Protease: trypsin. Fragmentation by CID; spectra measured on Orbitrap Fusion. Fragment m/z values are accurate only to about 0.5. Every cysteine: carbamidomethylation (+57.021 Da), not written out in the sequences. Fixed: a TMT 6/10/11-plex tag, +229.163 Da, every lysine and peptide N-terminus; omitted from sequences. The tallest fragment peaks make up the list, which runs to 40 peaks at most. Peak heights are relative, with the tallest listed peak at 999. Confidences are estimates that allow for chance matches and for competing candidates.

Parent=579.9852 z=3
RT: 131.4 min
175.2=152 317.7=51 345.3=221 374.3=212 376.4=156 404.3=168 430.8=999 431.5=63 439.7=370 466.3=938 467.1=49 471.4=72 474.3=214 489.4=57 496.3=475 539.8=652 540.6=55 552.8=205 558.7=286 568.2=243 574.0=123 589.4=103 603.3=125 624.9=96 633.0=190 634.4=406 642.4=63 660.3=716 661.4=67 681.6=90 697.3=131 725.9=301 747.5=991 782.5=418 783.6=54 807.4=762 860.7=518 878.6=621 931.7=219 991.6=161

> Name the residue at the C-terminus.
The residue is arginine (R).

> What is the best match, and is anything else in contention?
#1 GLAYILAM[+15.9949]GEEGLR (confidence 99%)

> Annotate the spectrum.
| m/z | ion |
|---|---|
| 175.2 | y_1 |
| 317.7 | b_4²⁺ |
| 345.3 | y_3 |
| 374.3 | b_5²⁺ |
| 404.3 | y_7²⁺ |
| 430.8 | b_6²⁺ or y_8-H2O²⁺ |
| 439.7 | y_8²⁺ |
| 466.3 | b_7²⁺ |
| 471.4 | b_3 |
| 474.3 | y_4 |
| 496.3 | y_9²⁺ |
| 539.8 | b_8²⁺ |
| 552.8 | y_10²⁺ |
| 574.0 | precursor-H2O³⁺ |
| 603.3 | y_5 |
| 633.0 | b_10²⁺ |
| 634.4 | y_11²⁺ or b_4 |
| 642.4 | y_6-H2O |
| 660.3 | y_6 |
| 661.4 | y_6 iso1 |
| 697.3 | b_11²⁺ |
| 725.9 | b_12²⁺ |
| 747.5 | b_5 |
| 782.5 | b_13²⁺ |
| 807.4 | y_7 |
| 860.7 | b_6 |
| 878.6 | y_8 |
| 931.7 | b_7 |
| 991.6 | y_9 |

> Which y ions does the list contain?
y1, y3, y4, y5, y6, y7, y8, y9 and y10.

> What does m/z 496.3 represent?
That peak, m/z 496.3, is y_9²⁺: the last 9 residues (LAMGEEGLR), charge 2+.